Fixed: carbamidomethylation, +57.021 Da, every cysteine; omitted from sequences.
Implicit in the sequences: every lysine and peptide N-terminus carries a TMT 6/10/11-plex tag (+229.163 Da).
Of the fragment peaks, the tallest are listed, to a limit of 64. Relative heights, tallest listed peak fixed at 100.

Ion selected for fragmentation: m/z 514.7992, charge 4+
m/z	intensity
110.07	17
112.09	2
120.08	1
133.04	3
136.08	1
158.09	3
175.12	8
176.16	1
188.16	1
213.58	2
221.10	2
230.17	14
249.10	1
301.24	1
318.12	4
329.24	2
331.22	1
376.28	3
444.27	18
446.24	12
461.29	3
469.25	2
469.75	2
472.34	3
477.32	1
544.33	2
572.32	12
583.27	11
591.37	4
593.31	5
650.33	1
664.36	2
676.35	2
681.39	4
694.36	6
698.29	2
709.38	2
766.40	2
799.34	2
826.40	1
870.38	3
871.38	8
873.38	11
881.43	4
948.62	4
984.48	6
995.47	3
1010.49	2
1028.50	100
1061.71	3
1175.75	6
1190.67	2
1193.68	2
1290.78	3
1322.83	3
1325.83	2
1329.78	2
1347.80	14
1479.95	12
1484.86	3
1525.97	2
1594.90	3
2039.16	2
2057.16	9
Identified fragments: 376.28 -> y1 +K | 477.32 -> y2 +T | 591.37 -> y3 +N | 948.62 -> y4 +K | 1061.71 -> y5 +L | 1175.75 -> y6 +N | 1290.78 -> y7 +D | 1347.80 -> y8 +G | 1484.86 -> y9 +H | 329.24 -> b1 +V | 444.27 -> b2 +D | 572.32 -> b3 +Q | 709.38 -> b4 +H | 766.40 -> b5 +G | 881.43 -> b6 +D | 995.47 -> b7 +N | 1329.78 -> y8-H2O | 1594.90 -> y10-H2O | 301.24 -> a1 | 544.33 -> a3 | 681.39 -> a4 | 110.07 -> immonium H | 230.17 -> intact tag
Peptide: VDQHGDNLKNTK - firm, 99%
PTMs: only the fixed ones
Chemical formula: C80[13C]12H153N22[15N]3O27
Taxon: Homo sapiens
Peptide ends: one end was not made by the enzyme
Residues the ladder does not order: none

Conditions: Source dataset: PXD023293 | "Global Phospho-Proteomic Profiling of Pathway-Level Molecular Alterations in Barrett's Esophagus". The material is from Homo sapiens. The sample: material: esophageal biopsy; multiplexed: Barrett's esophagus, paired adjacent normal and non-Barrett's control biopsies. Protein digestion was performed with trypsin. Which instrument? Q Exactive HF-X. Peaks come from MaxQuant's processed lists, in which most multiply charged fragments are given as 1+.